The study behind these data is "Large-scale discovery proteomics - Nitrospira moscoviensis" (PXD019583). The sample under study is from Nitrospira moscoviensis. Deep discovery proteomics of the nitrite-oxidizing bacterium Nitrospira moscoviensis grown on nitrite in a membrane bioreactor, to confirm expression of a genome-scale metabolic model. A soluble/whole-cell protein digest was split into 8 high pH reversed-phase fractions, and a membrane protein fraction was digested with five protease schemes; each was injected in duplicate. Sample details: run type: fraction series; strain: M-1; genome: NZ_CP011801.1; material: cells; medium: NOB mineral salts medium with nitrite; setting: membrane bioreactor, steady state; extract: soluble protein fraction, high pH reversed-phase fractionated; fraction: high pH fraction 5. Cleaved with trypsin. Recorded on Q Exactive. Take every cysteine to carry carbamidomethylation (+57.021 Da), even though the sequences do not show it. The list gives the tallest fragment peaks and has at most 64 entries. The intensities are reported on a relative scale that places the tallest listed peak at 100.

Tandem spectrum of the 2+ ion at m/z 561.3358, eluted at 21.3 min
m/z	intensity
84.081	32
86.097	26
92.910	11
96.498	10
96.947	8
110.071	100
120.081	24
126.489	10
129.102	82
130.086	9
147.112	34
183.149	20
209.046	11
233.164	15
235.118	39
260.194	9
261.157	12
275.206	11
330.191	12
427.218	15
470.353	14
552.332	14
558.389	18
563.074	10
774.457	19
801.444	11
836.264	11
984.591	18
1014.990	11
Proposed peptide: HPLTDIGLKK
Probability: 99%
Alternatives: none
Mods: none | Calculated monoisotopic mass: 1120.6604 Da | Share of listed intensity explained: 67% | Cleavages seen: 6 of 9 | Protein match: Probable transaldolase (tal, A0A0K2G788) | Observed mass: 1120.657 Da | Order not shown by the fragments: T4-D5, I6-L8
Peaks accounted for:
84.081	32	Imm-K-NH3
86.097	26	Imm-L/I
92.910	11	unknown
96.498	10	unknown
96.947	8	unknown
110.071	100	Imm-H
120.081	24	unknown
126.489	10	unknown
129.102	82	y1-H2O
130.086	9	y1-NH3
147.112	34	y1
183.149	20	unknown
209.046	11	unknown
233.164	15	unknown
235.118	39	b2
260.194	9	unknown
261.157	12	unknown
275.206	11	y2
330.191	12	b3-H2O
427.218	15	unknown
470.353	14	unknown
552.332	14	parent-H2O++
558.389	18	y5
563.074	10	unknown
774.457	19	y7
801.444	11	unknown
836.264	11	unknown
984.591	18	y9
1014.990	11	unknown